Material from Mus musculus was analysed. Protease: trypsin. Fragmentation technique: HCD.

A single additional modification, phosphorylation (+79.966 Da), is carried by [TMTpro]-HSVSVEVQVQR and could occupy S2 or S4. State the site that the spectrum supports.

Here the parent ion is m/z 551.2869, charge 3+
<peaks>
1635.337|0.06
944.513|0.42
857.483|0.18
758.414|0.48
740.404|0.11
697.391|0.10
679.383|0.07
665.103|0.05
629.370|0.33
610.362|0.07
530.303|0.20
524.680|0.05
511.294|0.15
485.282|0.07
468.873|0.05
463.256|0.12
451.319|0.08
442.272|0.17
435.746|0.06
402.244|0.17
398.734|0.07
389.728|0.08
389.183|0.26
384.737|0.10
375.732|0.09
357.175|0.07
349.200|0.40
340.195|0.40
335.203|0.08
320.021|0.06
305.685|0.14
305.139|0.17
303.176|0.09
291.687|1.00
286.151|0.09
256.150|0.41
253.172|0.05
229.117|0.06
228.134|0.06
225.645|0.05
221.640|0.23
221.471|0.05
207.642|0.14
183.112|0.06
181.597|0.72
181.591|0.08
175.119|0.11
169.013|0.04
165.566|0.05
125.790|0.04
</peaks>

The position is S2, as in [TMTpro]-HS[Phospho]VSVEVQVQR. Checked against b2++ at 305.139 and y8+ at 944.513: S2 fits, no fit for S4.

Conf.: 99%
Labelled peaks: 175.119 is y1+ | 221.640 is b1++ | 228.134 is internal VQ | 229.117 is internal VE | 256.150 is b2-H3PO4++ | 286.151 is y2-NH3+ | 303.176 is y2+ | 305.139 is b2++ | 305.685 is b3-H3PO4++ | 349.200 is b4-H3PO4++ | 357.175 is internal EVQ | 389.183 is b4-H2O++ | 398.734 is b5-H3PO4++ | 402.244 is y3+ | 442.272 is b1+ | 463.256 is b6-H3PO4++ | 511.294 is b2-H3PO4+ | 530.303 is y4+ | 610.362 is b3-H3PO4+ | 629.370 is y5+ | 697.391 is b4-H3PO4+ | 740.404 is y6-H2O+ | 758.414 is y6+ | 857.483 is y7+ | 944.513 is y8+